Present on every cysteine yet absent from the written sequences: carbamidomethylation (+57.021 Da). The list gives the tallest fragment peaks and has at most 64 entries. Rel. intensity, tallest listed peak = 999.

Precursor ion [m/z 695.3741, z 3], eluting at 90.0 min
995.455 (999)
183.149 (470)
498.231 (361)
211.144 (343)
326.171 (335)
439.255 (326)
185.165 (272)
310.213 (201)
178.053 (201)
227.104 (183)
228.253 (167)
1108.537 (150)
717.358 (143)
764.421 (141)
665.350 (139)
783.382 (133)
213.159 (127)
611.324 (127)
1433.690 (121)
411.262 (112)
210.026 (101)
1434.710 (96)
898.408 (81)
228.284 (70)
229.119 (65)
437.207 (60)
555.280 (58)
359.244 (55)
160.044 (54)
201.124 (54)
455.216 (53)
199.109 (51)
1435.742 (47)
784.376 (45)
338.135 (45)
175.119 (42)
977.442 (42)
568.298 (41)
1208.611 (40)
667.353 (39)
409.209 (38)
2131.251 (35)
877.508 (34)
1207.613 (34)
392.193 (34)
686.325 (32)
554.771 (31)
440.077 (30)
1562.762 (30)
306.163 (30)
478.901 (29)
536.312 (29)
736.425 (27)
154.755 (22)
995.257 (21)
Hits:
- IVPIVEPEVIPDGDHDLAR (prob. 99%)
Molecular formula: C93H150N24O30; Calculated mass: 2083.0950 Da; Mass error: +2.6 ppm; Cleavages seen: 12 of 18; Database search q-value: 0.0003; Measured neutral mass: 2083.100 Da
Fragment annotation: 175.12 = y(1) | 183.15 = internal PI-CO | 185.17 = a(2) | 199.11 = internal EP-CO | 201.12 = internal VE-CO | 211.14 = internal PI | 213.16 = b(2) | 227.10 = internal EP | 229.12 = internal VE | 306.16 = y(5)++ | 310.21 = b(3) | 326.17 = internal VEP | 359.24 = y(3) | 392.19 = y(7)++ | 439.26 = internal PIVE | 455.22 = internal VEPE | 498.23 = y(9)++ | 536.31 = internal PIVEP | 554.77 = y(10)++ | 611.32 = y(5) | 665.35 = internal PIVEPE | 717.36 = y(13)++ | 783.38 = y(7) | 877.51 = b(8) | 898.41 = y(8) | 977.44 = y(9)-H2O | 995.46 = y(9) | 1108.54 = y(10) | 1207.61 = y(11) | 1208.61 = y(11) 13C | 1433.69 = y(13) | 1562.76 = y(14)

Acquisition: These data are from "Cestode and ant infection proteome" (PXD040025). Species sampled: Temnothorax nylanderi. The enzyme used for digestion was trypsin. Spectra were recorded on Q Exactive HF using HCD fragmentation.